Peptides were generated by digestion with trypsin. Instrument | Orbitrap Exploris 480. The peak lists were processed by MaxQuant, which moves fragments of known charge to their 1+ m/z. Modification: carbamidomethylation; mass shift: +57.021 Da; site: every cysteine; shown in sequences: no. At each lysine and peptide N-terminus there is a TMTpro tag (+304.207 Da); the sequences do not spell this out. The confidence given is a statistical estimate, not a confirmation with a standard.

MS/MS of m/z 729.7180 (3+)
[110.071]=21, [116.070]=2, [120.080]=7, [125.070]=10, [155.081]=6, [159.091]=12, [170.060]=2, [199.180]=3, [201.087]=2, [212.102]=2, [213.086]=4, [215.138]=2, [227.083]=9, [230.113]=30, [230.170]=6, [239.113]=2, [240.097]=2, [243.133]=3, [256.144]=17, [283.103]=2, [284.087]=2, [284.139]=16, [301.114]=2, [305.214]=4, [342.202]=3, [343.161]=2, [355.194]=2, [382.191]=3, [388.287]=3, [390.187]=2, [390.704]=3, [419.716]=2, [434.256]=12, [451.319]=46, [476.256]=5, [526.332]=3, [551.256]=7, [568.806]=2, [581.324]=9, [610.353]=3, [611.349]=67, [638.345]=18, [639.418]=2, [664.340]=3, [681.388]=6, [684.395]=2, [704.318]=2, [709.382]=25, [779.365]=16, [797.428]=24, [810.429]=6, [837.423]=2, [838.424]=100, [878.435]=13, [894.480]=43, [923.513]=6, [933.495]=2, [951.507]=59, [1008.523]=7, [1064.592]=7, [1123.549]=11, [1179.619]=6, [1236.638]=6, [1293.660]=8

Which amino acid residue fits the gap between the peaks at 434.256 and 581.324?
A gap of 147.068 fits phenylalanine (F), residue mass 147.068.

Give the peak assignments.
451.319 (y1+ +K), 611.349 (y2+ +C), 797.428 (y3+ +W), 894.480 (y4+ +P), 476.256 (y5++ +G), 1008.523 (y6+ +G), 1123.549 (y7+ +D), 434.256 (b1+ +E), 581.324 (b2+ +F), 638.345 (b3+ +G), 709.382 (b4+ +A), 838.424 (b5+ +E), 951.507 (b6+ +L), 1064.592 (b7+ +I), 1179.619 (b8+ +D), 1236.638 (b9+ +G), 1293.660 (b10+ +G), 390.704 (y3-NH3++), 933.495 (b6-H2O+), 610.353 (a3+), 681.388 (a4+), 810.429 (a5+), 923.513 (a6+), 155.081 (int(GP)), 201.087 (int(AE)), 212.102 (int(GGP)), 215.138 (int(EL-CO)), 243.133 (int(EL)), 256.144 (int(PW-CO)), 284.139 (int(PW)), 342.202 (int(LID)), 343.161 (int(IDGG)), 120.080 (imm(F)), 159.091 (imm(W)), 305.214 (tag ion)

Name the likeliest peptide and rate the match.
EFGAELIDGGPWCK (0.99)

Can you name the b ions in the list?
b1, b2, b3, b4, b5, b6, b7, b8, b9 and b10.

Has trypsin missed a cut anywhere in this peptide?
None present.

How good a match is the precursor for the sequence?
Error in ppm: -0.3 (calculated m/z 729.7182).